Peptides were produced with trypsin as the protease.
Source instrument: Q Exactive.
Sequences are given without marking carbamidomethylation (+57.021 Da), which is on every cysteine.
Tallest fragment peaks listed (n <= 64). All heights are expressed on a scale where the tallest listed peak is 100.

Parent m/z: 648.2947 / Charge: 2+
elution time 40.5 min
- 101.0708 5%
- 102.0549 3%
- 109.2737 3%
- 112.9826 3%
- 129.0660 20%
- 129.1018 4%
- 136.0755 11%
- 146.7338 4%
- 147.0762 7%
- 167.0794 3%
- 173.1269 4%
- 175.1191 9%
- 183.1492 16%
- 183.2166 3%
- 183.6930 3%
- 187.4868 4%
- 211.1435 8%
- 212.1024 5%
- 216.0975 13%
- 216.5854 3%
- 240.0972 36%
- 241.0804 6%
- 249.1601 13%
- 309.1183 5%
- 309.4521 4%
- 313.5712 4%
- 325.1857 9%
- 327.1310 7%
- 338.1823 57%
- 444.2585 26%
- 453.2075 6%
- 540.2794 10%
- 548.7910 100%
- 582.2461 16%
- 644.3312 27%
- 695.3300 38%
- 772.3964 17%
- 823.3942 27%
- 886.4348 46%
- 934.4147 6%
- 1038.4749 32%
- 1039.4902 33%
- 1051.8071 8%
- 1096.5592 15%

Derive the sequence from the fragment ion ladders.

The 2+ precursor at m/z 648.2947 corresponds to a neutral mass of 1294.575 Da.

Start at 19.018 (water plus a proton) and follow the y series from the C-terminus:
y1 175.1191: +156.1013 = R
y2 338.1823: +163.0632 = Y
y3 453.2075: +115.0252 = D
y4 582.2461: +129.0386 = E
y5 695.3300: +113.0839 = L/I
y6 823.3942: +128.0642 = Q
y8 1038.4749: +215.0807 = a mass that would fit N + T, or Q + S
Spacing between the final y ion and MH+: 257.11 = a mass that would fit A + W, or E + Q

Partial sequence: [257.11 Da][215.0807 Da]QLEDYR. L is written for L/I.

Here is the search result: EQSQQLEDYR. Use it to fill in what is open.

257.11 = EQ (calculated 257.101)
215.0807 = SQ (calculated 215.091)
Total: 1294.579 Da calculated, 1294.575 Da from the precursor.

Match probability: 0.99
Labelled peaks: 101.0708 Q immonium | 102.0549 a1+ | 136.0755 Y immonium | 175.1191 y1+ | 240.0972 b2-H2O+ | 241.0804 b2-NH3+ | 327.1310 b3-H2O+ | 338.1823 y2+ | 453.2075 y3+ | 582.2461 y4+ | 695.3300 y5+ | 823.3942 y6+ | 934.4147 y7-NH3+ | 1038.4749 y8+